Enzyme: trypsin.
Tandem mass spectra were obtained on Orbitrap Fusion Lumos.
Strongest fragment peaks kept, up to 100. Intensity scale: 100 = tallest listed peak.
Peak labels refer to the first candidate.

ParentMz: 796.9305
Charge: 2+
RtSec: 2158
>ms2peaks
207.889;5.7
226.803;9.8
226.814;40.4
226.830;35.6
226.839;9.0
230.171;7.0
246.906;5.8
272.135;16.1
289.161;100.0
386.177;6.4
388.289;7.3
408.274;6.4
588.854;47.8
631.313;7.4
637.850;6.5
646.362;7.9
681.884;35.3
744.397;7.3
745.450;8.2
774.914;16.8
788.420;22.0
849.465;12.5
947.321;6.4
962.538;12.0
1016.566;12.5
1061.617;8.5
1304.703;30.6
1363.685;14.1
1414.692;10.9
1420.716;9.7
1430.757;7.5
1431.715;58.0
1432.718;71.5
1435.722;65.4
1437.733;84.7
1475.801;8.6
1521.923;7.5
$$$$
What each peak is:
| m/z | ion |
|---|---|
| 289.161 | y2 |
| 631.313 | y5 |
| 744.397 | y6 |
| 588.854 | y7 2+ |
| 646.362 | y8 2+ |
| 681.884 | y9 2+ |
| 849.465 | b5 |
| 962.538 | b6 |
| 1061.617 | b7 |
| 1304.703 | b9 |
| 272.135 | y2-NH3 |
| 386.177 | y3-H2O |
| 637.850 | y8-NH3 2+ |
| 788.420 | prec-NH3 2+ |
Top hit: TEADK[+304.2071]LVQDNR
ID confidence: high, 99%
Molecular formula: C60[13C]7H114N18[15N]2O24
Precursor mass error: -1.6 ppm
Backbone bonds with an ion: 7 of 10
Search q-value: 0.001
Source protein: ATP synthase subunit b (atpF, Q6MGM2)
Taxon: Bdellovibrio bacteriovorus
Precursor neutral mass: 1591.846 Da
Stretches of unproven order: T1-E2, Q8-D9, N10-R11